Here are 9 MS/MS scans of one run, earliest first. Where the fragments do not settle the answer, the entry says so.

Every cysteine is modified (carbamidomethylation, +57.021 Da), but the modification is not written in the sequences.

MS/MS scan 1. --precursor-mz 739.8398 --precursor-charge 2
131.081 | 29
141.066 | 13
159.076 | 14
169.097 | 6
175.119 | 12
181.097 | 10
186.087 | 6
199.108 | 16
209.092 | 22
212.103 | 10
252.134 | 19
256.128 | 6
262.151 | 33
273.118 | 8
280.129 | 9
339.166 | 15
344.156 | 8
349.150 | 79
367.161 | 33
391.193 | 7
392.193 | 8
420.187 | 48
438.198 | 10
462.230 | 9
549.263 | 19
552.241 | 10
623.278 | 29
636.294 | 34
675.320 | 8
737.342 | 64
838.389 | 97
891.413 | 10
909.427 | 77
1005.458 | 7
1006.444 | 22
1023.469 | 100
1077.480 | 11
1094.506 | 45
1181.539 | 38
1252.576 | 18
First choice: EPASANATTSSAESR, probability 0.99
Modified residues: none
Mass error: +0.4 ppm
Intensity explained: 82%
Bonds covered: 14 of 14
Source protein: 4-diphosphocytidyl-2-C-methyl-D-erythritol kinase, chloroplastic (ISPE, O81014)
Peaks accounted for: 175.119: y1, 262.151: y2, 391.193: y3, 462.230: y4, 549.263: y5, 636.294: y6, 737.342: y7, 838.389: y8, 909.427: y9, 1023.469: y10, 1094.506: y11, 1181.539: y12, 1252.576: y13, 675.320: y14++, 891.413: y9-H2O, 1005.458: y10-H2O, 1006.444: y10-NH3, 1077.480: y11-NH3, 209.092: b2-H2O, 280.129: b3-H2O, 367.161: b4-H2O, 438.198: b5-H2O, 552.241: b6-H2O, 623.278: b7-H2O, 199.108: a2, 131.081: internal AS-CO, 141.066: internal AS-H2O, 159.076: internal AS, 169.097: internal PA, 186.087: internal AN, 256.128: internal PAS, 273.118: internal SAN, 344.156: internal ASAN

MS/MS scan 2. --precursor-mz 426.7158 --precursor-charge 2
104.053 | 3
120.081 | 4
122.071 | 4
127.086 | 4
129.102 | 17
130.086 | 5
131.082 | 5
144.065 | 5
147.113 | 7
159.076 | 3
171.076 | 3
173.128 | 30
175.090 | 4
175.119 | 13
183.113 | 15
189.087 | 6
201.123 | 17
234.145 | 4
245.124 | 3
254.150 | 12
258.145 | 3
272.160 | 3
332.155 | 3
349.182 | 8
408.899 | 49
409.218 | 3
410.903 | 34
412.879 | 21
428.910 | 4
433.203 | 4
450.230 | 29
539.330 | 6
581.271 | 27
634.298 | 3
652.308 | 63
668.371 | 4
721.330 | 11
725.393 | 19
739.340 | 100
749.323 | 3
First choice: ISAMTSSR, probability 0.99
Modified residues: none
Mass error: -0.1 ppm
Intensity explained: 65%
Bonds covered: 6 of 7
Peaks accounted for: 175.119: y1, 349.182: y3, 450.230: y4, 581.271: y5, 652.308: y6, 739.340: y7, 201.123: b2, 272.160: b3, 245.124: y2-NH3, 332.155: y3-NH3, 433.203: y4-NH3, 634.298: y6-H2O, 721.330: y7-H2O, 183.113: b2-H2O, 254.150: b3-H2O, 173.128: a2, 131.082: internal SA-CO, 159.076: internal SA, 171.076: internal TS-H2O, 189.087: internal TS, 104.053: imm M

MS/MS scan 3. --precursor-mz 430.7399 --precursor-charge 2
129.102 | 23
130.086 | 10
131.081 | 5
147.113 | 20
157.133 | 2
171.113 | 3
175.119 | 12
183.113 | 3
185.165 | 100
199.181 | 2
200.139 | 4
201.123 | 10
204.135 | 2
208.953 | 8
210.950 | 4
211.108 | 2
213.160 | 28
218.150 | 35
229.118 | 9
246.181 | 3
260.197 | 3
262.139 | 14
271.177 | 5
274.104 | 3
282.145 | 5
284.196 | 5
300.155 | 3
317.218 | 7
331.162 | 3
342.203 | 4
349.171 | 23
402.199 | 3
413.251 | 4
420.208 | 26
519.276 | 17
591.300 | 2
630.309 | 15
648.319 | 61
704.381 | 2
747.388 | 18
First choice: LVEVASDK, probability 0.99
Modified residues: none
Mass error: +0.2 ppm
Intensity explained: 78%
Bonds covered: 7 of 7
Peaks accounted for: 147.113: y1, 262.139: y2, 349.171: y3, 420.208: y4, 519.276: y5, 648.319: y6, 747.388: y7, 213.160: b2, 342.203: b3, 129.102: y1-H2O, 130.086: y1-NH3, 331.162: y3-H2O, 402.199: y4-H2O, 630.309: y6-H2O, 185.165: a2, 171.113: internal VA, 201.123: internal VE-CO, 211.108: internal VE-H2O, 229.118: internal VE, 274.104: internal ASD, 282.145: internal EVA-H2O, 300.155: internal EVA

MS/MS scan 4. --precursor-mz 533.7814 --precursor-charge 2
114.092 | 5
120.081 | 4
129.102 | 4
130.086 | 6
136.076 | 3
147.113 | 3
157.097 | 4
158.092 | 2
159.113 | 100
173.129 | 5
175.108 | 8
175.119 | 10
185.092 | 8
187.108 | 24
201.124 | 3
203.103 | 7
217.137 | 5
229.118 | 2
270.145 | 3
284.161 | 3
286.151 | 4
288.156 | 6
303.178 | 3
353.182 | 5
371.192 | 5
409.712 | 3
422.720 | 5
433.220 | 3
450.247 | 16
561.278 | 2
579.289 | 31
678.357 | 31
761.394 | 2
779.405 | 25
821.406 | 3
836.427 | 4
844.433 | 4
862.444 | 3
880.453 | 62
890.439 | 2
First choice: SVTTVEFQR, probability 0.99
Modified residues: none
Mass error: +2.6 ppm
Intensity explained: 86%
Bonds covered: 7 of 8
Source protein: Light-harvesting complex-like protein OHP2, chloroplastic (OHP2, Q9FEC1)
Peaks accounted for: 175.119: y1, 303.178: y2, 450.247: y3, 579.289: y4, 678.357: y5, 779.405: y6, 880.453: y7, 187.108: b2, 288.156: b3, 158.092: y1-NH3, 286.151: y2-NH3, 433.220: y3-NH3, 561.278: y4-H2O, 761.394: y6-H2O, 862.444: y7-H2O, 270.145: b3-H2O, 371.192: b4-H2O, 159.113: a2, 173.129: internal VT-CO, 175.108: internal TT-CO, 185.092: internal TT-H2O, 201.124: internal VT, 203.103: internal TT, 229.118: internal VE, 120.081: imm F

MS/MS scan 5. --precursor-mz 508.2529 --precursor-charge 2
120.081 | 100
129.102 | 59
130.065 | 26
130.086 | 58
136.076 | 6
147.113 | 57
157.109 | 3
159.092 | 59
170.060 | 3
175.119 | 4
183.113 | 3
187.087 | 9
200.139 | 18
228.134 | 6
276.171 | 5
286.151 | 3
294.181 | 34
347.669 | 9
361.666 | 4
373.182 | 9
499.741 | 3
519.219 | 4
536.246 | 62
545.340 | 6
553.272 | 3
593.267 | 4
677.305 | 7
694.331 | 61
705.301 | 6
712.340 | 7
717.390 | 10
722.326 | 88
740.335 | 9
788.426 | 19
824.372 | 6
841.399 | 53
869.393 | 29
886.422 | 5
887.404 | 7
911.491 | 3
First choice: RESYWFK, probability 0.99
Modified residues: none
Mass error: -1.1 ppm
Intensity explained: 81%
Bonds covered: 5 of 6
Peaks accounted for: 147.113: y1, 294.181: y2, 286.151: b2, 373.182: b3, 536.246: b4, 722.326: b5, 361.666: b5++, 869.393: b6, 129.102: y1-H2O, 130.086: y1-NH3, 276.171: y2-H2O, 712.340: y5-H2O, 519.219: b4-NH3, 705.301: b5-NH3, 694.331: a5, 841.399: a6, 499.741: precursor-NH3++, 120.081: imm F, 136.076: imm Y, 159.092: imm W

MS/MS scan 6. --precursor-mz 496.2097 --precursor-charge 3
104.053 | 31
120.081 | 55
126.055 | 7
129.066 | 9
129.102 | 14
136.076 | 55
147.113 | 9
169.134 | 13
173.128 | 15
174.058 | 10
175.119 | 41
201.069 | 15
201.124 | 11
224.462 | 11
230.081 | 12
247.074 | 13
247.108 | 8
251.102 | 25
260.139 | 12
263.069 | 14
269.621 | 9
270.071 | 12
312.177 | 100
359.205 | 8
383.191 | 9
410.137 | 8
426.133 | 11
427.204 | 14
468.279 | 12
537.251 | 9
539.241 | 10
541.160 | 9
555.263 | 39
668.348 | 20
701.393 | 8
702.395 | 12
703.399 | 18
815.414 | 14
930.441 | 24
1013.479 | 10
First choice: MDYM(+15.99)DFIQDHR, probability 0.75; or M(+15.99)DYMDFIQDHR, probability 0.20
Peaks accounted for (top candidate): 175.119: y1, 312.177: y2, 427.204: y3, 555.263: y4, 668.348: y5, 815.414: y6, 930.441: y7, 539.241: y8++, 247.074: b2, 410.137: b3, 537.251: y4-H2O, 269.621: y4-NH3++, 1013.479: y8-CH4SO, 263.069: internal M(+15.99)D, 426.133: internal DYM(+15.99), 541.160: internal DYM(+15.99)D, 104.053: imm M, 120.081: imm F, 136.076: imm Y

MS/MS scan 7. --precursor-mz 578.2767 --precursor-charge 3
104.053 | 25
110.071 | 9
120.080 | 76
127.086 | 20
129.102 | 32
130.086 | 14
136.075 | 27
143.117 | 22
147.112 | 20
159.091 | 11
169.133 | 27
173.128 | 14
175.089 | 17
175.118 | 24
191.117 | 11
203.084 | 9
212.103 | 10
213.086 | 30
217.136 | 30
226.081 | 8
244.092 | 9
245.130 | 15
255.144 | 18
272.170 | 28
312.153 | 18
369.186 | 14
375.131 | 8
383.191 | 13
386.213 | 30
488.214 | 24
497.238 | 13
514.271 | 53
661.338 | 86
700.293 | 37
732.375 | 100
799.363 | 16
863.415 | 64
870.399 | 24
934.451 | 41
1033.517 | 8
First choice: IMENPDVAMAFQNPR, probability 0.99
Modified residues: none
Mass error: +0.6 ppm
Intensity explained: 79%
Bonds covered: 11 of 14
Peaks accounted for: 175.118: y1, 272.170: y2, 386.213: y3, 514.271: y4, 661.338: y5, 732.375: y6, 863.415: y7, 934.451: y8, 1033.517: y9, 245.130: b2, 488.214: b4, 700.293: b6, 799.363: b7, 870.399: b8, 255.144: y2-NH3, 369.186: y3-NH3, 217.136: a2, 175.089: internal AM-CO, 203.084: internal AM, 212.103: internal NP, 213.086: internal PD, 226.081: internal EN-H2O, 244.092: internal EN, 312.153: internal PDV, 375.131: internal MEN, 383.191: internal PDVA, 104.053: imm M, 120.080: imm F

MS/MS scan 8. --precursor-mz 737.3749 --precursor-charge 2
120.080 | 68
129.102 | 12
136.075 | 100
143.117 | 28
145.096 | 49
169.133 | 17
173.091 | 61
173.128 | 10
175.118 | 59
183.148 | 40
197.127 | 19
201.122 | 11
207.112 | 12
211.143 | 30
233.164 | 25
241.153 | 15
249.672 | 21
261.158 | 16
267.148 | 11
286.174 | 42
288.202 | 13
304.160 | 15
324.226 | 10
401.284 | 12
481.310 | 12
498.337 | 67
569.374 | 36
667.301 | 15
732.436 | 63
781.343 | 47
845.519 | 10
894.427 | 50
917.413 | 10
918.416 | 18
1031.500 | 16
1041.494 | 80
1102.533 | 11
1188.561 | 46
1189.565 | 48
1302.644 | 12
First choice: TALFFLNSFEER, probability 0.99
Modified residues: none
Mass error: +3.6 ppm
Intensity explained: 50%
Bonds covered: 8 of 11
Peaks accounted for: 175.118: y1, 304.160: y2, 667.301: y5, 781.343: y6, 894.427: y7, 1041.494: y8, 1188.561: y9, 173.091: b2, 286.174: b3, 145.096: a2, 233.164: internal LF-CO, 261.158: internal LF, 120.080: imm F, 1189.565: y9 13C

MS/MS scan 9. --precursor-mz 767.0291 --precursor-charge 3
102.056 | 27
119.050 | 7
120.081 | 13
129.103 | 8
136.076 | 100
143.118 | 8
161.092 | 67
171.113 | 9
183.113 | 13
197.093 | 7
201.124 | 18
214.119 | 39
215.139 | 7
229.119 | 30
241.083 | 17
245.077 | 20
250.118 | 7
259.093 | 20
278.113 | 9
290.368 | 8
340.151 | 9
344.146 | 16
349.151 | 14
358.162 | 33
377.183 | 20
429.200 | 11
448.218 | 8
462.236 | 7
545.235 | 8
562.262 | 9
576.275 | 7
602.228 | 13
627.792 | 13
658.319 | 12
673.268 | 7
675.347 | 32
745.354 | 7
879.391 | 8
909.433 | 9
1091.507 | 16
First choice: VNYANISTNNYALDEVEEVAA, probability 0.90
Modified residues: none
Mass error: +0.1 ppm
Intensity explained: 85%
Bonds covered: 7 of 20
Peaks accounted for: 161.092: y2, 214.119: b2, 377.183: b3, 448.218: b4, 562.262: b5, 675.347: b6, 1091.507: b10, 197.093: b2-NH3, 545.235: b5-NH3, 658.319: b6-NH3, 745.354: b7-NH3, 143.118: internal VA-CO, 171.113: internal VA, 183.113: internal IS-H2O, 201.124: internal IS, 229.119: internal LD, 241.083: internal EE-H2O, 245.077: internal DE, 250.118: internal NY-CO, 259.093: internal EE, 278.113: internal NY, 340.151: internal LDE-H2O, 344.146: internal DEV, 349.151: internal NYA, 358.162: internal LDE, 429.200: internal ALDE, 462.236: internal YANI, 102.056: imm E, 136.076: imm Y

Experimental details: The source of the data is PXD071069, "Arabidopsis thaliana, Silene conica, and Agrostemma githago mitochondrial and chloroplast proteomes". The study asks how loss of mitochondrial tRNA and ribosomal protein genes has reshaped the mitochondrial translation machinery, by comparing proteomes of purified mitochondria, purified chloroplasts and total leaf tissue across flowering plants with different mitochondrial gene content. Two biological replicates were taken per species and sample type. This subset holds the Arabidopsis thaliana purified chloroplast replicates. Sample details: organism: Arabidopsis thaliana; strain: Col-0; material: purified chloroplasts from rosette leaves; time: about 9 weeks after sowing; medium: potting mix, short day (10 h light); extract: PreOmics iST lysis, S-trap tryptic digest. The proteins were cleaved with trypsin. Which instrument and fragmentation? Q Exactive HF and HCD.